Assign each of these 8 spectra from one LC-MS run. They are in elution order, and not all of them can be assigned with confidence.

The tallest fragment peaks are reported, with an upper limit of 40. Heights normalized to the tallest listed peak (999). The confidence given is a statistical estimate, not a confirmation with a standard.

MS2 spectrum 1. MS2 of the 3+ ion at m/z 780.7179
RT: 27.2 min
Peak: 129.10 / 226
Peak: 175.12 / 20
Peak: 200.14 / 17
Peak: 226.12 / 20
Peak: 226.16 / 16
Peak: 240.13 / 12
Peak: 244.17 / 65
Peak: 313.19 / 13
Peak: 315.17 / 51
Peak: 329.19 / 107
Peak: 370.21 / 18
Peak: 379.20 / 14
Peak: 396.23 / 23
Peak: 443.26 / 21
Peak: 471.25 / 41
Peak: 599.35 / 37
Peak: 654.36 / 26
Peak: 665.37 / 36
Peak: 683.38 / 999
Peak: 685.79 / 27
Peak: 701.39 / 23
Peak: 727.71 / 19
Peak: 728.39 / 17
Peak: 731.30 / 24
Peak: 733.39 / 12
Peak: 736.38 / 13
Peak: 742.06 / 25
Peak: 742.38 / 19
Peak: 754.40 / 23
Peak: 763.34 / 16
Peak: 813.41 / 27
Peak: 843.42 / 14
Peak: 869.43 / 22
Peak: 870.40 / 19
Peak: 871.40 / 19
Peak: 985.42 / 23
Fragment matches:
244.17  y2
870.40  y8
985.42  y9
871.40  y16++
200.14  b2
315.17  b3
471.25  b5
599.35  b6
129.10  y1-H2O
226.16  y2-H2O
313.19  y3-H2O
443.26  a5
Candidates:
- KADGVKPQTNSTKN[+0.9840]SS[+79.9663]AITSPK (confidence 0.75)
- KADGVKPQTN[+0.9840]STKNSS[+79.9663]AITSPK (confidence 0.10)

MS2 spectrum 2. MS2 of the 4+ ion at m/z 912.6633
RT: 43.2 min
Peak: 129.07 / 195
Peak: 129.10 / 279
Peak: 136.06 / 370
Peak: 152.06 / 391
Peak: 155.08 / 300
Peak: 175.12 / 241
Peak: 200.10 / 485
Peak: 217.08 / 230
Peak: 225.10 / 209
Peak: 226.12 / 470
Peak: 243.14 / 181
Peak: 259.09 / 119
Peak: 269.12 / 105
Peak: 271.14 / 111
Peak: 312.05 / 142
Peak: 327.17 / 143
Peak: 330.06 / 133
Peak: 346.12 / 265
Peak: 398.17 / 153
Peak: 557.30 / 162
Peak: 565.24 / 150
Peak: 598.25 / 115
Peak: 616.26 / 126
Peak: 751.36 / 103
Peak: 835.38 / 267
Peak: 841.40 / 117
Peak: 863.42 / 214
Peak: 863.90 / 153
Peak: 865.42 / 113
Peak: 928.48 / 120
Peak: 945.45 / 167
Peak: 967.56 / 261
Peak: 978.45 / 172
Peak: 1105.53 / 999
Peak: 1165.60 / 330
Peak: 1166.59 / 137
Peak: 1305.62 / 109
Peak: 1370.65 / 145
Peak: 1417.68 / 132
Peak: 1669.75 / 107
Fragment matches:
175.12  y1
226.12  y3++
1105.53  y9
1370.65  y11
1669.75  y14
835.38  y14++
129.07  b2
200.10  b3
271.14  b4
616.26  b7
1417.68  y26-H3PO4++
598.25  b7-H2O
243.14  a4
155.08  PG internal
217.08  SE internal
259.09  EE internal
327.17  PQT internal
346.12  SEE internal
565.24  PSDHQ internal
Candidates:
- AGAASEEVPQTSLSSARPGT[+79.9663]PSDHQPQEATQFER as its M+1 isotope (confidence 0.90)

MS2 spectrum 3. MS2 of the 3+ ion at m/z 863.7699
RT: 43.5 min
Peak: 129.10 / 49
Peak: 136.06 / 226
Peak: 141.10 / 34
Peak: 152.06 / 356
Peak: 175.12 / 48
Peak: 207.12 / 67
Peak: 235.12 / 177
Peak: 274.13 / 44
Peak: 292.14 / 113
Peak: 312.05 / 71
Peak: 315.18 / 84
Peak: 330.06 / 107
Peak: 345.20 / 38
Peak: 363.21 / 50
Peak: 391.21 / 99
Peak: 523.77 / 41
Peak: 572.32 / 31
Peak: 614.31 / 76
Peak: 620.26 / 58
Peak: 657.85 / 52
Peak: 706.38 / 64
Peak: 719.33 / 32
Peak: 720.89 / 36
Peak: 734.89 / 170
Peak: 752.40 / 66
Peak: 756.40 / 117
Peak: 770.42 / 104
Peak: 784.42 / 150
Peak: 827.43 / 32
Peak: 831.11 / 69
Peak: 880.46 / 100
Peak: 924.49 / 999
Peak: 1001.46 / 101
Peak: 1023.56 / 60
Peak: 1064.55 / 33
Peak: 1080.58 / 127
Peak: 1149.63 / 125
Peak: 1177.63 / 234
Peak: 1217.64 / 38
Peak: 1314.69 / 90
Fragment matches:
175.12  y1
572.32  y6
756.40  y8
827.43  y9
924.49  y10
1023.56  y11
1080.58  y12
1217.64  y13
1314.69  y14
657.85  y14++
315.18  b3
752.40  b8-H3PO4
880.46  b9-H3PO4
1064.55  b11-H3PO4
1177.63  b12-H3PO4
706.38  b14-H3PO4++
734.89  b15-H3PO4++
784.42  b16-H3PO4++
831.11  p-H3PO4+++
207.12  PH-CO internal
235.12  PH internal
292.14  PHG internal
391.21  PHGV internal
Candidates:
- ASRPLSAS[+79.9663]QPSLPHGVPAPSPAASAR (confidence 0.40)
- ASRPLS[+79.9663]ASQPSLPHGVPAPSPAASAR (confidence 0.30)
- ASRPLSASQPS[+79.9663]LPHGVPAPSPAASAR (confidence 0.25)
Positional isomers that this scan does not fully resolve.

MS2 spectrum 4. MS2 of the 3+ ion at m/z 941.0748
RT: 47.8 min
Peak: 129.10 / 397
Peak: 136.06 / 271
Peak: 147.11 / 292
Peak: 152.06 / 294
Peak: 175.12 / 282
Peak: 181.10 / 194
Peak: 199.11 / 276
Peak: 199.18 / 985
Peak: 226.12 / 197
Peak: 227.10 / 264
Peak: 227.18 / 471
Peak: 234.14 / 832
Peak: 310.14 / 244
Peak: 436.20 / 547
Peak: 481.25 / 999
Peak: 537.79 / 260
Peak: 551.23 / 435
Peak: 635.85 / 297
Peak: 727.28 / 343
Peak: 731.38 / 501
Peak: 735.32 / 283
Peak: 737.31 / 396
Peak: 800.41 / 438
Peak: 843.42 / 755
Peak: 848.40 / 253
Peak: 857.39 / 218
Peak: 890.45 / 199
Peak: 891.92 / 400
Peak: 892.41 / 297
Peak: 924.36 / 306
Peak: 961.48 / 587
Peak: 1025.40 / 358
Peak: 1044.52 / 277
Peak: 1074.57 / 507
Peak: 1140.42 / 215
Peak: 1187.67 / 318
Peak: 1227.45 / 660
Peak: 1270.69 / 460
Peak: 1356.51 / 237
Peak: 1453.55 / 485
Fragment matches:
147.11  y1
234.14  y2
436.20  y4
551.23  y5
737.31  y6
1025.40  y8
1140.42  y9
1227.45  y10
1356.51  y11
1453.55  y12
727.28  y12++
227.18  b2
890.45  b8
961.48  b9
481.25  b9++
1074.57  b10
537.79  b10++
129.10  y1-H2O
1270.69  b12-H3PO4
635.85  b12-H3PO4++
199.18  a2
199.11  PE-CO internal
227.10  PE internal
Candidates:
- LLTSSHHNALLT[+79.9663]PESDC[+57.0215]QWDSDSK (confidence 0.99)

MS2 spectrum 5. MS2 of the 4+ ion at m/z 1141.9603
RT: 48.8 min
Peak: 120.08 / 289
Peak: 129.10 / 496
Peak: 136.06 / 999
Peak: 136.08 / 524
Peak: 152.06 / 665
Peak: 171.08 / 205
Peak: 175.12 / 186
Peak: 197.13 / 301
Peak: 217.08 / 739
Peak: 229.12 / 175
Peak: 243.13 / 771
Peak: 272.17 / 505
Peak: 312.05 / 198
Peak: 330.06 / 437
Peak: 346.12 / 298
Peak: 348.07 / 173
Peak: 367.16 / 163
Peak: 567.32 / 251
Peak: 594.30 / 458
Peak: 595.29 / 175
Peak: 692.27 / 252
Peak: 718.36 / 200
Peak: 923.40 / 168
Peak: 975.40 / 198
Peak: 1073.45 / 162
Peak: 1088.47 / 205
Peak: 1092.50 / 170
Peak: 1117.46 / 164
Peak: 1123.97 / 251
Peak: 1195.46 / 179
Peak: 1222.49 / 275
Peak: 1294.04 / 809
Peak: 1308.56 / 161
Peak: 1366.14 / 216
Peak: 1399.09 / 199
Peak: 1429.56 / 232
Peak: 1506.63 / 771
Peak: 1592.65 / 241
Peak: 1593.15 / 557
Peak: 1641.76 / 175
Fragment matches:
217.08  b2
346.12  b3
1429.56  b13
975.40  b17++
1088.47  b19++
1123.97  b20++
1294.04  b23++
1506.63  b26++
1592.65  b28++
1222.49  b32+++
243.13  y2-H2O
229.12  VE internal
120.08  immonium F
136.08  immonium Y
1593.15  b28++ isotope
Candidates:
- TDEADAEERGPEENYSRPEAPNEFYDGDHDNDKES[+79.9663]DVEI as its M+1 isotope (confidence 0.80)
- TDEADAEERGPEENYSRPEAPNEFYDGDHDN[+0.9840]DKES[+79.9663]DVEI (confidence 0.05)
The 1 Da shift has two readings: isotope or deamidation.

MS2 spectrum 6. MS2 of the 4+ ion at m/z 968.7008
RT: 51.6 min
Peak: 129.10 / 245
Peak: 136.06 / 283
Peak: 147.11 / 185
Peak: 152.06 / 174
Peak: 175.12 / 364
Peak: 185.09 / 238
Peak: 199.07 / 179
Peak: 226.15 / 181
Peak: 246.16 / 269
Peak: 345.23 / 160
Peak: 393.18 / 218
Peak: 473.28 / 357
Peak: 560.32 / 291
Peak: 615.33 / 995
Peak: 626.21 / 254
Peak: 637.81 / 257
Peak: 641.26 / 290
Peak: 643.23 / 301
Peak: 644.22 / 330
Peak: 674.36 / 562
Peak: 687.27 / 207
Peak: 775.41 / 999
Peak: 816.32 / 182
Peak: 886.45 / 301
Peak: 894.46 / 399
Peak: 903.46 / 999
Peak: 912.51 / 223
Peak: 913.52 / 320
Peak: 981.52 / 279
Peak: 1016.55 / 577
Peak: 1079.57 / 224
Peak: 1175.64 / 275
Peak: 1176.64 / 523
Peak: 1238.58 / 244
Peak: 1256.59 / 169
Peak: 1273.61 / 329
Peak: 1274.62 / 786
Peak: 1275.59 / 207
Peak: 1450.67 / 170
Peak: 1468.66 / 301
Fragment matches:
175.12  y1
246.16  y2
345.23  y3
473.28  y5
560.32  y6
674.36  y7
775.41  y8
903.46  y9
1016.55  y10
1468.66  b13
886.45  y9-NH3
1450.67  b13-H2O
687.27  PPES[+79.9663]PV internal
Candidates:
- ETPSC[+57.0215]PKPVQDTQPPES[+79.9663]PVENSEQLLQTNSGAVAR as its M+1 isotope (confidence 0.60)
- ETPSC[+57.0215]PKPVQDTQPPESPVENS[+79.9663]EQLLQTNSGAVAR as its M+1 isotope (confidence 0.10)
- ET[+79.9663]PSC[+57.0215]PKPVQDTQPPESPVENSEQLLQTNSGAVAR as its M+1 isotope (confidence 0.10)
- ETPS[+79.9663]C[+57.0215]PKPVQDTQPPESPVENSEQLLQTNSGAVAR as its M+1 isotope (confidence 0.05)
Positional isomers that this scan does not fully resolve.

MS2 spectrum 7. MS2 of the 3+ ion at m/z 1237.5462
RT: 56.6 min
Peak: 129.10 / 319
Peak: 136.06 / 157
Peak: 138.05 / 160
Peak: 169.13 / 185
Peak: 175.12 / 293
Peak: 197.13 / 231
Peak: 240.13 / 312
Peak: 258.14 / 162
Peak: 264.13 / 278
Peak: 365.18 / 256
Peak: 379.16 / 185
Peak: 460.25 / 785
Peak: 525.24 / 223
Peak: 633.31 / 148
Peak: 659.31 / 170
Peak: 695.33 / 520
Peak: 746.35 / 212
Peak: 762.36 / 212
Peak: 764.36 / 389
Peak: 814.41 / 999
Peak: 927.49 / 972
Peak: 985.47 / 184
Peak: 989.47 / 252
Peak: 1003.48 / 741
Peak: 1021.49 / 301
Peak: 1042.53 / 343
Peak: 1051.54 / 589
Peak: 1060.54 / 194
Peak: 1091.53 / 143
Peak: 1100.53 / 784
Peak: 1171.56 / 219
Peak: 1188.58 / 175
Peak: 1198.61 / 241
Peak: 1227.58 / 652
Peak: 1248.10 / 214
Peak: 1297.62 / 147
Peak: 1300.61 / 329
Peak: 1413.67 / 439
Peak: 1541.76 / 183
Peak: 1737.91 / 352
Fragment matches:
175.12  y1
460.25  y4
814.41  y7
927.49  y8
1042.53  y9
1171.56  y10
1300.61  y11
1413.67  y12
1541.76  y13
1737.91  y15
1003.48  y17++
1100.53  y19++
258.14  b2
1051.54  y19-H3PO4++
1091.53  y19-H2O++
240.13  b2-H2O
764.36  b7-H3PO4
1021.49  b10-H3PO4
169.13  VP-CO internal
197.13  VP internal
Candidates:
- EKS[+79.9663]PPDQSAVPNT[+79.9663]PPST[+79.9663]PVKLEEDLPQEPTSR (confidence 0.50)
- EKS[+79.9663]PPDQSAVPNT[+79.9663]PPS[+79.9663]TPVKLEEDLPQEPTSR (confidence 0.15)
- EKSPPDQS[+79.9663]AVPNT[+79.9663]PPST[+79.9663]PVKLEEDLPQEPTSR (confidence 0.10)
Positional isomers that this scan does not fully resolve.

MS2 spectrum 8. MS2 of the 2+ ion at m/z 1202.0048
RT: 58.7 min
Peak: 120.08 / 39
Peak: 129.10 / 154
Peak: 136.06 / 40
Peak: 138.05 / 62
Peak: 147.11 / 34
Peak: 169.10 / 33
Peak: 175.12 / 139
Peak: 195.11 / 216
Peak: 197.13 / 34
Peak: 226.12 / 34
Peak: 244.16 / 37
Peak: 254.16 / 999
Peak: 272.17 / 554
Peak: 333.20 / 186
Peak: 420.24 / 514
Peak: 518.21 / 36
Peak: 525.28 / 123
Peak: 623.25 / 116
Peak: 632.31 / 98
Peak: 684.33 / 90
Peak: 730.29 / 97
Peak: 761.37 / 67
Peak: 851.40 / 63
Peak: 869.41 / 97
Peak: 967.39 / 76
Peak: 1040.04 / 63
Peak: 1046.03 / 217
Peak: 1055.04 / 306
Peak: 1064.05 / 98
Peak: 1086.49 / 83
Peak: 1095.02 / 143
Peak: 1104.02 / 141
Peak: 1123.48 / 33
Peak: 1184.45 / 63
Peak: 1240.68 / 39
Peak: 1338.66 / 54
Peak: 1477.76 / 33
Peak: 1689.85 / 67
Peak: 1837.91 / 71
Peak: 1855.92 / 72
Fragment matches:
175.12  y1
272.17  y2
623.25  y5
967.39  y8
254.16  b2
518.21  b4
730.29  b6
525.28  y5-H3PO4
869.41  y8-H3PO4
333.20  b3-H2O
420.24  b4-H3PO4
632.31  b6-H3PO4
1338.66  b12-H3PO4
195.11  PP internal
226.12  QP internal
Candidates:
- RPPS[+79.9663]PDVIVLS[+79.9663]DSEQPSS[+79.9663]PR (confidence 0.85)

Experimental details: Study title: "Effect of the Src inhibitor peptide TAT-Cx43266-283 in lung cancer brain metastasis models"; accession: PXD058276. The material is from Mus musculus. Sample details: extract: phosphopeptides (titanium dioxide enrichment). Proteolysis was carried out with trypsin. Measured on Q Exactive.